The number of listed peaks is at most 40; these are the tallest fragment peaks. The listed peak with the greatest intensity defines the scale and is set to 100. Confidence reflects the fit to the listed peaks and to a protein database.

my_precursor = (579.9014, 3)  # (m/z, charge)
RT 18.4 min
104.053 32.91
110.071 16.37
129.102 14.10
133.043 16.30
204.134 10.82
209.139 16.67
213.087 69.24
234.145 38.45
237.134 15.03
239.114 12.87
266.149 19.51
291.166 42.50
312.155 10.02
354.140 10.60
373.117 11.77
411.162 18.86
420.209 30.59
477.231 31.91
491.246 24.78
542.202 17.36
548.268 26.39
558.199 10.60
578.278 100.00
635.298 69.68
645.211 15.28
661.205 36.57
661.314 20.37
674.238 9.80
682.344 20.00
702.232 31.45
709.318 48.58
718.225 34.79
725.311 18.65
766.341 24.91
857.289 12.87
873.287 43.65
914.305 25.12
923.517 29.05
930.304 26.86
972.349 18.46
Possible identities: unknown
Precursor neutral mass: 1736.682 Da

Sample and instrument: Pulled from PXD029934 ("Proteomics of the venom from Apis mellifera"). The sample comes from Apis mellifera. Experimental condition: material: crude venom. Cleaved with trypsin. Acquisition instrument: Q Exactive HF-X.